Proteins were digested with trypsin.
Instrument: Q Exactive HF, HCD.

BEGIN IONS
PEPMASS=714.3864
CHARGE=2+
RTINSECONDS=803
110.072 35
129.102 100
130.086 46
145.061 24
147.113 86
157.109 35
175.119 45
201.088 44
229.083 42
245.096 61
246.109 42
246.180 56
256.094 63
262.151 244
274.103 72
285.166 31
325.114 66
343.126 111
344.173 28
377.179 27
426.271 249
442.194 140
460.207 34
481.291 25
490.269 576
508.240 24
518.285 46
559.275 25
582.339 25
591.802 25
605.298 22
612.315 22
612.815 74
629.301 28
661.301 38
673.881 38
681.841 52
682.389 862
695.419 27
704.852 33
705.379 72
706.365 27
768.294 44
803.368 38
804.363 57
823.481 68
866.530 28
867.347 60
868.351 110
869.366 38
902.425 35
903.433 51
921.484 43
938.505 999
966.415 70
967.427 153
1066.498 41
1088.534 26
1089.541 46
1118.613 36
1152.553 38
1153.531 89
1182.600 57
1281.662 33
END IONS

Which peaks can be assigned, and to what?
y1 +K: 147.11
y2 +V: 246.18
y4 +PM(+15.99): 490.27
y5 +D: 605.30
b2 +RQ: 285.17
b4 +PV: 481.29
b5 +T: 582.34
b6 +L: 695.42
b7 +Q: 823.48
b8 +D: 938.51
b9++ +P: 518.29
b10 +M(+15.99): 1182.60
b10++: 591.80
b11 +V: 1281.66
y1-H2O: 129.10
y1-NH3: 130.09
y4-CH4SO: 426.27
b8-NH3: 921.48
parent-CH4SO++: 682.39
parent-H2O++: 705.38

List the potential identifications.
RQPVTLQDPM(+15.99)VK
Assignment confidence: high

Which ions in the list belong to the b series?
b2, b4, b5, b6, b7, b8, b9, b10 and b11.

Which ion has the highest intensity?
mz=938.505; ion=b8; description=the first 8 residues (RQPVTLQD), charge 1+